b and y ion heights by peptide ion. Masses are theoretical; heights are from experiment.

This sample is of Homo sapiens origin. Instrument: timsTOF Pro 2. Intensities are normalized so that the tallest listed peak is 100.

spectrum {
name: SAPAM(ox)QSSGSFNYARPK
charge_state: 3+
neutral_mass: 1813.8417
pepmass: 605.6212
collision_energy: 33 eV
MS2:
Mz 244.166 rel_int 37 id y2, Mz 400.267 rel_int 38 id y3, Mz 448.243 rel_int 38 id y7++, Mz 471.304 rel_int 35 id y4, Mz 474.202 rel_int 28 id b5
Mz 491.759 rel_int 38 id y8++, Mz 520.270 rel_int 40 id y9++, Mz 563.786 rel_int 41 id y10++, Mz 607.302 rel_int 48 id y11++, Mz 634.367 rel_int 65 id y5
Mz 671.331 rel_int 28 id y12++, Mz 744.849 rel_int 39 id y13++, Mz 748.410 rel_int 29 id y6, Mz 776.324 rel_int 21 id b8, Mz 780.367 rel_int 100 id y14++
Mz 786.349 rel_int 20 id b15++, Mz 828.894 rel_int 6 id y15++, Mz 833.346 rel_int 35 id b9, Mz 895.478 rel_int 22 id y7, Mz 920.378 rel_int 30 id b10
Mz 1039.532 rel_int 13 id y9, Mz 1126.564 rel_int 27 id y10, Mz 1213.596 rel_int 14 id y11, Mz 1341.655 rel_int 20 id y12
}

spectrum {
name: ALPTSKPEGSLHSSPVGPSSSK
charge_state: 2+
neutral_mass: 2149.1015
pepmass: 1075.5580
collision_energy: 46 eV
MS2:
Mz 562.283 rel_int 85 id y6, Mz 598.356 rel_int 100 id b6, Mz 758.404 rel_int 43 id y8, Mz 824.451 rel_int 43 id b8, Mz 845.436 rel_int 45 id y9
Mz 1218.648 rel_int 45 id b12, Mz 1552.760 rel_int 85 id y16
}

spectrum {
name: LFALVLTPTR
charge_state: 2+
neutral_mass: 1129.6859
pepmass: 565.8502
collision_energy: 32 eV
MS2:
Mz 261.160 rel_int 35 id b2, Mz 332.197 rel_int 51 id b3, Mz 373.219 rel_int 25 id y3, Mz 445.281 rel_int 31 id b4, Mz 474.267 rel_int 51 id y4
Mz 544.349 rel_int 19 id b5, Mz 587.351 rel_int 100 id y5, Mz 686.420 rel_int 84 id y6, Mz 799.504 rel_int 31 id y7, Mz 870.541 rel_int 32 id y8
Mz 1017.609 rel_int 21 id y9
}

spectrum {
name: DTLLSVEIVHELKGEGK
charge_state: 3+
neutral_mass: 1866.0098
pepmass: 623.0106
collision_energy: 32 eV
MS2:
Mz 330.166 rel_int 61 id b3, Mz 390.198 rel_int 52 id y4, Mz 518.293 rel_int 34 id y5, Mz 530.282 rel_int 53 id b5, Mz 555.319 rel_int 55 id y10++
Mz 619.841 rel_int 41 id y11++, Mz 631.377 rel_int 43 id y6, Mz 669.375 rel_int 66 id y12++, Mz 712.891 rel_int 100 id y13++, Mz 769.433 rel_int 49 id y14++
Mz 825.975 rel_int 54 id y15++, Mz 897.479 rel_int 33 id y8, Mz 996.547 rel_int 21 id y9, Mz 1109.631 rel_int 36 id y10, Mz 1238.674 rel_int 22 id y11
}

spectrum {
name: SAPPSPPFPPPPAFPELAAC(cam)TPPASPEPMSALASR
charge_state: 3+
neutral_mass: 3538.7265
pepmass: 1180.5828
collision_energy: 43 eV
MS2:
Mz 353.182 rel_int 100 id b4, Mz 440.214 rel_int 54 id b5, Mz 705.856 rel_int 64 id y14++, Mz 756.380 rel_int 46 id y15++, Mz 781.388 rel_int 52 id b8
Mz 1410.705 rel_int 37 id y14, Mz 1511.752 rel_int 24 id y15
}

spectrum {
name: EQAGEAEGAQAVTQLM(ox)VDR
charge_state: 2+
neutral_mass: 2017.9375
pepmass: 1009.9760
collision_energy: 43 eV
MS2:
Mz 329.146 rel_int 84 id b3, Mz 386.167 rel_int 56 id b4, Mz 515.210 rel_int 46 id b5, Mz 536.250 rel_int 51 id y4, Mz 586.247 rel_int 81 id b6
Mz 649.334 rel_int 63 id y5, Mz 715.289 rel_int 39 id b7, Mz 772.311 rel_int 52 id b8, Mz 777.392 rel_int 28 id y6, Mz 843.348 rel_int 36 id b9
Mz 878.440 rel_int 57 id y7, Mz 977.508 rel_int 76 id y8, Mz 1042.444 rel_int 64 id b11, Mz 1048.546 rel_int 55 id y9, Mz 1176.604 rel_int 100 id y10
Mz 1433.705 rel_int 93 id y13
}

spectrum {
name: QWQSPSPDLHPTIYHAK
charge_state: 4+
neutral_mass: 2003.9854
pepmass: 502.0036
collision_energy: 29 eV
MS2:
Mz 218.150 rel_int 53 id y2, Mz 315.145 rel_int 61 id b2, Mz 355.209 rel_int 58 id y3, Mz 415.232 rel_int 100 id y7++, Mz 443.204 rel_int 74 id b3
Mz 483.761 rel_int 73 id y8++, Mz 518.272 rel_int 78 id y4, Mz 530.236 rel_int 78 id b4, Mz 540.303 rel_int 84 id y9++, Mz 646.343 rel_int 69 id y11++
Mz 689.859 rel_int 60 id y12++, Mz 732.404 rel_int 31 id y6, Mz 738.386 rel_int 75 id y13++, Mz 829.457 rel_int 94 id y7, Mz 966.516 rel_int 45 id y8
Mz 1079.600 rel_int 40 id y9
}

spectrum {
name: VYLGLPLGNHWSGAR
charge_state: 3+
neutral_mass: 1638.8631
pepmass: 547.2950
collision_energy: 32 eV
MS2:
Mz 263.139 rel_int 49 id b2, Mz 303.178 rel_int 35 id y3, Mz 390.210 rel_int 30 id y4, Mz 442.710 rel_int 37 id y8++, Mz 499.252 rel_int 54 id y9++
Mz 547.778 rel_int 100 id y10++, Mz 576.289 rel_int 31 id y5, Mz 604.320 rel_int 40 id y11++, Mz 632.831 rel_int 43 id y12++, Mz 689.373 rel_int 72 id y13++
Mz 713.348 rel_int 76 id y6, Mz 770.905 rel_int 49 id y14++, Mz 827.391 rel_int 21 id y7, Mz 884.412 rel_int 81 id y8, Mz 997.496 rel_int 23 id y9
Mz 1094.549 rel_int 29 id y10
}

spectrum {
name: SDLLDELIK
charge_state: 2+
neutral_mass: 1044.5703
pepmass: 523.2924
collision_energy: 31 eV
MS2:
Mz 260.197 rel_int 45 id y2, Mz 316.150 rel_int 2 id b3, Mz 373.281 rel_int 32 id y3, Mz 429.234 rel_int 40 id b4, Mz 502.324 rel_int 35 id y4
Mz 544.261 rel_int 28 id b5, Mz 617.350 rel_int 100 id y5, Mz 730.435 rel_int 98 id y6, Mz 786.388 rel_int 27 id b7, Mz 843.519 rel_int 31 id y7
Mz 958.546 rel_int 25 id y8
}

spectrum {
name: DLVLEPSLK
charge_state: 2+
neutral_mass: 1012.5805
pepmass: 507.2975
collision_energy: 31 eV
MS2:
Mz 328.187 rel_int 34 id b3, Mz 441.271 rel_int 43 id b4, Mz 444.282 rel_int 100 id y4, Mz 573.324 rel_int 57 id y5, Mz 667.366 rel_int 30 id b6
Mz 686.408 rel_int 80 id y6, Mz 785.477 rel_int 82 id y7, Mz 867.482 rel_int 84 id b8
}

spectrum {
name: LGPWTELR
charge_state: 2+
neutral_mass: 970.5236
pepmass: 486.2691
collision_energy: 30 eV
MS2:
Mz 288.203 rel_int 53 id y2, Mz 417.246 rel_int 22 id y3, Mz 518.293 rel_int 100 id y4, Mz 704.373 rel_int 73 id y5, Mz 801.425 rel_int 63 id y6
Mz 858.447 rel_int 44 id y7
}

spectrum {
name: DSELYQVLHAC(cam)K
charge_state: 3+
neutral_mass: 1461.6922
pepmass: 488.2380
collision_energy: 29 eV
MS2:
Mz 307.143 rel_int 36 id y2, Mz 314.665 rel_int 52 id y5++, Mz 332.109 rel_int 40 id b3, Mz 364.200 rel_int 51 id y6++, Mz 378.181 rel_int 41 id y3
Mz 428.229 rel_int 45 id y7++, Mz 445.193 rel_int 34 id b4, Mz 509.761 rel_int 49 id y8++, Mz 515.240 rel_int 100 id y4, Mz 566.303 rel_int 59 id y9++
Mz 608.256 rel_int 40 id b5, Mz 628.324 rel_int 30 id y5, Mz 630.824 rel_int 45 id y10++, Mz 674.340 rel_int 31 id y11++, Mz 727.392 rel_int 35 id y6
Mz 855.451 rel_int 30 id y7, Mz 1018.514 rel_int 22 id y8
}